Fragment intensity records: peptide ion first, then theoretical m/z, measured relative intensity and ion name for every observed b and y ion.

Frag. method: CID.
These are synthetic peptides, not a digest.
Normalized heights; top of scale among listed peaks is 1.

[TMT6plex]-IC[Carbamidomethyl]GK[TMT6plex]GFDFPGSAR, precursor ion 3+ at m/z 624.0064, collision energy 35
333.188,0.02 [y3]
343.254,0.13 [b1]
390.210,0.02 [y4]
448.717,0.01 [y8++]
459.286,0.11 [b4++]
487.262,0.14 [y5]
503.285,0.04 [b2]
560.306,0.21 [b3]
561.331,0.14 [b6++]
634.331,1.00 [y6]
655.856,0.03 [y10++]
684.367,0.07 [y11++]
692.378,0.37 [b8++]
740.905,0.02 [b9++]
749.358,0.04 [y7]
764.382,0.24 [y12++]
769.416,0.06 [b10++]
812.932,0.17 [b11++]
848.450,0.24 [b12++]
896.426,0.03 [y8]
953.448,0.03 [y9]

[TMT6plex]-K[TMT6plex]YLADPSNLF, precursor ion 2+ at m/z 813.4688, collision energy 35
525.323,1.00 [b5++]
573.850,0.01 [b6++]
577.298,0.17 [y5]
587.428,0.03 [b1]
617.366,0.04 [b7++]
674.387,0.42 [b8++]
692.325,0.01 [y6]
730.929,0.49 [b9++]
750.491,0.02 [b2]
863.576,0.04 [b3]
934.613,0.07 [b4]
1049.640,0.60 [b5]
1233.724,0.01 [b7]

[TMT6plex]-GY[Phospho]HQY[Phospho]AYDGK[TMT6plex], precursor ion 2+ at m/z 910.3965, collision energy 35
287.192,0.02 [b1]
376.276,0.06 [y1]
433.297,1.00 [y2]
513.231,0.14 [y6++]
530.221,0.17 [b2]
548.324,0.11 [y3]
667.280,0.12 [b3]
694.252,0.02 [b8++]
711.387,0.13 [y4]
722.762,0.01 [b9++]
767.304,0.04 [y9++]
782.425,0.24 [y5]
795.339,0.14 [b4]
1025.454,0.08 [y6]
1038.369,0.13 [b5]
1109.406,0.10 [b6]
1272.469,0.14 [b7]
1290.572,0.18 [y8]
1387.496,0.95 [b8]
1444.517,0.03 [b9]